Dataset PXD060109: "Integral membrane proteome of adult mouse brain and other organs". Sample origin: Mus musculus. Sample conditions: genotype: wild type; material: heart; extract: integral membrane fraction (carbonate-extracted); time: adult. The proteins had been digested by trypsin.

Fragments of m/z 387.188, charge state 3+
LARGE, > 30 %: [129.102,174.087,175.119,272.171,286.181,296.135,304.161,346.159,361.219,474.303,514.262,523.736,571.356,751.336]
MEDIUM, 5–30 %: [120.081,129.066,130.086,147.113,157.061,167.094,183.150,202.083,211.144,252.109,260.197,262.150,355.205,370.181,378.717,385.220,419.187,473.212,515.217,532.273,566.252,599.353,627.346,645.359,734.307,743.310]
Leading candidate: ITH[Carbamidomethyl]GQFDER
Certainty: 75%
Lower-ranked matches: another sequence or form (25%)
Measured neutral mass: 1158.542 Da
Ion assignments: 120.081 = imm. F, 175.119 = y1, 304.161 = y2, 419.187 = y3, 473.212 = y7^2, 515.217 = y8-NH3^2, 523.736 = y8^2, 566.252 = y4, 734.307 = y6-NH3, 751.336 = y6